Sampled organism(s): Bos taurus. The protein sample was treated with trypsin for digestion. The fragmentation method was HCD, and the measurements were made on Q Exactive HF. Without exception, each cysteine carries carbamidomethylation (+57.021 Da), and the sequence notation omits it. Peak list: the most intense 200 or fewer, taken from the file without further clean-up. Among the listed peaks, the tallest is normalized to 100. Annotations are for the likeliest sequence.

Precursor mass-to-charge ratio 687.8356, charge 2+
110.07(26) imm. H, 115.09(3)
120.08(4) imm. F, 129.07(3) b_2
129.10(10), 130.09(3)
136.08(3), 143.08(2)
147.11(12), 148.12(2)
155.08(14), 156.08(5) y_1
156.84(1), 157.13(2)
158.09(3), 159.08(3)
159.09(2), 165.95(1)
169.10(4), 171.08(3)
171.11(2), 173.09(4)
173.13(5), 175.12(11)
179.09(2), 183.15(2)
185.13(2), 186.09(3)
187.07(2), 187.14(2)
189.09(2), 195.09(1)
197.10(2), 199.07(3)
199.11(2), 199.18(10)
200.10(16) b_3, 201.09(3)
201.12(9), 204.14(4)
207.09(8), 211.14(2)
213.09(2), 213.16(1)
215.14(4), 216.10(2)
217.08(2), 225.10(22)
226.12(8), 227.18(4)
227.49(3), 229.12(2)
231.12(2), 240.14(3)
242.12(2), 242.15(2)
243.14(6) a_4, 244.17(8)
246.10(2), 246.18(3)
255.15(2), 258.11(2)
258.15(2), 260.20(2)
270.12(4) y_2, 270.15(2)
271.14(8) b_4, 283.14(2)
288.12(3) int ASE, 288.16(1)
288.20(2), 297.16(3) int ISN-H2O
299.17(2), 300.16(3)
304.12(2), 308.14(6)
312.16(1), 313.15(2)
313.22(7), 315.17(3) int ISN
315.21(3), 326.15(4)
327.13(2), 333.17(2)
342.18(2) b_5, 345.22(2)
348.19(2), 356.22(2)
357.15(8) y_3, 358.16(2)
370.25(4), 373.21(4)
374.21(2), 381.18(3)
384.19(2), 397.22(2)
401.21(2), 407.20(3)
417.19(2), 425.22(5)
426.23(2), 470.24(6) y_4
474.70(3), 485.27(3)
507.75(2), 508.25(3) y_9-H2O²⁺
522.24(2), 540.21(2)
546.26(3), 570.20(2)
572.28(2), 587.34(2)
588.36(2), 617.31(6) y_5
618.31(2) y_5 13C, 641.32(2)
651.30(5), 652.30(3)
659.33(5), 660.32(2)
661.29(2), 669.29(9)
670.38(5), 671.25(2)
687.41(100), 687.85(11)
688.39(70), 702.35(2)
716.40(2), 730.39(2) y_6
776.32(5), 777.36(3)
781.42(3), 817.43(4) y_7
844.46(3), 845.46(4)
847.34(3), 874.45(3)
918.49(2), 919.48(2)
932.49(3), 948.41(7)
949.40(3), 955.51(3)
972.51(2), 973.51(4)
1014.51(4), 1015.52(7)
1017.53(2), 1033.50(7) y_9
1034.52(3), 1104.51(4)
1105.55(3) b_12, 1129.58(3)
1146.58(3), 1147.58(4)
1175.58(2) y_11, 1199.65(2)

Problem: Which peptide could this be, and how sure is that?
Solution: {"AGAAASESLFISNH": "99%"}

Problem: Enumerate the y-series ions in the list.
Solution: y1, y2, y3, y4, y5, y6, y7, y9 and y11.